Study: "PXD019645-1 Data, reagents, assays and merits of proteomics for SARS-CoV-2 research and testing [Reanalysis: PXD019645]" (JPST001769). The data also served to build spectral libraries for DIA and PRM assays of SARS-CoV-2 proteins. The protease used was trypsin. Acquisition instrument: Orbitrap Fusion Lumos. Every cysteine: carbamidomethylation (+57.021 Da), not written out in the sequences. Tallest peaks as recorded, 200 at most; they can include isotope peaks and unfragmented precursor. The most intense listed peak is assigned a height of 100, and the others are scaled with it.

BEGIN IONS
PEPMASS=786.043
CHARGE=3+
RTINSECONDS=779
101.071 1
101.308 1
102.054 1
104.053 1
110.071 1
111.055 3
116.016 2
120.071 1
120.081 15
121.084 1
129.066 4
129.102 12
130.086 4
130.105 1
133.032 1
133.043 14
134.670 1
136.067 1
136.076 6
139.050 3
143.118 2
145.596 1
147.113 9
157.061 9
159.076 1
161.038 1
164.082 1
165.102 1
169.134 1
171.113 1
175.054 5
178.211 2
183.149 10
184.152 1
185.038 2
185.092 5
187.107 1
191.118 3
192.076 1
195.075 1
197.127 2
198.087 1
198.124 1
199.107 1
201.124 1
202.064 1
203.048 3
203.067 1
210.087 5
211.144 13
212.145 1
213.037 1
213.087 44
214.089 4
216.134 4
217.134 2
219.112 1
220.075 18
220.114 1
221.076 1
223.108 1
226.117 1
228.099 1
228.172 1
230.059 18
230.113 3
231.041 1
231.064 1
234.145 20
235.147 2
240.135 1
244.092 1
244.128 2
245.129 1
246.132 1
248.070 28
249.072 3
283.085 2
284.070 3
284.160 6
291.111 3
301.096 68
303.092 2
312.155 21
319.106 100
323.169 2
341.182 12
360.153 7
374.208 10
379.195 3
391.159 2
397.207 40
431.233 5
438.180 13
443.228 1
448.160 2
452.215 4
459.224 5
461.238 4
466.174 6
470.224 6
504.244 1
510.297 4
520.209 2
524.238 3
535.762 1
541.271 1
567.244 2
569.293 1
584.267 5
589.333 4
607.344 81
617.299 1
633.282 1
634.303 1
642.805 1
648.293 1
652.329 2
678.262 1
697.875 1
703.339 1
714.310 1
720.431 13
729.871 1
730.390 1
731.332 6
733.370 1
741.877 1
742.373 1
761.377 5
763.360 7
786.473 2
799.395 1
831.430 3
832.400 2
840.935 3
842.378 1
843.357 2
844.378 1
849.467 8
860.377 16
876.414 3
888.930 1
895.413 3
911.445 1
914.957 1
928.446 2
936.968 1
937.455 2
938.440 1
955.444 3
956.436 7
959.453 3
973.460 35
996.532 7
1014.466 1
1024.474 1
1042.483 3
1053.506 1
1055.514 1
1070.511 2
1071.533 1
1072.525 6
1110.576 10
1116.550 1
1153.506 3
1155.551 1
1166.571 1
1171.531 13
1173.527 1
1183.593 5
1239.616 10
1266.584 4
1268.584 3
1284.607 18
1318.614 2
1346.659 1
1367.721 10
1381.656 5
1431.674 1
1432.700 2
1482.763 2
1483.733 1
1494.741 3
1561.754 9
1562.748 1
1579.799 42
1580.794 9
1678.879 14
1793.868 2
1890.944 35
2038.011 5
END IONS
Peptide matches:
* CSAFPDVPDKENFEIPIYSK 0.99
Mods: only the fixed ones; Elemental formula: C107H158N24O34S; Intensity explained: 73%; Backbone bonds with an ion: 17 of 19; Measured neutral mass: 2355.107 Da
Peaks accounted for: immonium E (102.05) | immonium F (120.08) | immonium F isotope (121.08) | y(1)-H2O (129.10) | y(1)-NH3 (130.09) | y(1)-H2O isotope (130.11) | a(1) (133.04) | immonium Y (136.08) | y(1) (147.11) | int. SA (159.08) | int. VP-CO (169.13) | int. IP-CO (183.15) | int. IP-CO isotope (184.15) | int. PD-CO (185.09) | int. AF-CO (191.12) | int. VP (197.13) | y(3)++ (199.11) | int. IP (211.14) | int. IP isotope (212.15) | int. PD (213.09) | int. PD isotope (214.09) | y(2)-H2O (216.13) | int. FP-CO (217.13) | int. AF (219.11) | a(2) (220.08) | a(2) isotope (221.08) | b(2)-H2O (230.06) | b(2)-H2O isotope (231.06) | y(2) (234.15) | y(2) isotope (235.15) | int. EN (244.09) | int. DK (244.13) | int. FP (245.13) | b(2) (248.07) | b(2) isotope (249.07) | a(3) (291.11) | b(3)-H2O (301.10) | int. PDV (312.16) | b(3) (319.11) | int. PDK (341.18) | int. FPD (360.15) | int. PIY (374.21) | y(3)-H2O (379.20) | int. ENF (391.16) | y(3) (397.21) | a(4) (438.18) | b(4)-H2O (448.16) | int. FPDV (459.22) | int. PIYS (461.24) | b(4) (466.17) | int. PDKE (470.22) | int. NFEI (504.24) | y(4) (510.30) | int. PDVPD (524.24) | int. PDKEN (584.27) | y(5)-H2O (589.33) | y(5) (607.34) | int. PDVPDK (652.33) | b(6) (678.26) | y(6) (720.43) | int. PDKENF (731.33) | y(12)-NH3++ (733.37) | y(12)++ (741.88) | y(12)++ isotope (742.37) | y(14)-NH3++ (831.43) | y(7) (849.47) | y(15)-NH3++ (888.93) | y(16)-H2O++ (936.97) | y(16)-NH3++ (937.46) | y(8) (996.53) | y(9) (1110.58) | y(10) (1239.62) | y(11) (1367.72) | y(13) (1579.80) | y(13) isotope (1580.79) | y(14) (1678.88) | y(16) (1890.94) | y(17) (2038.01)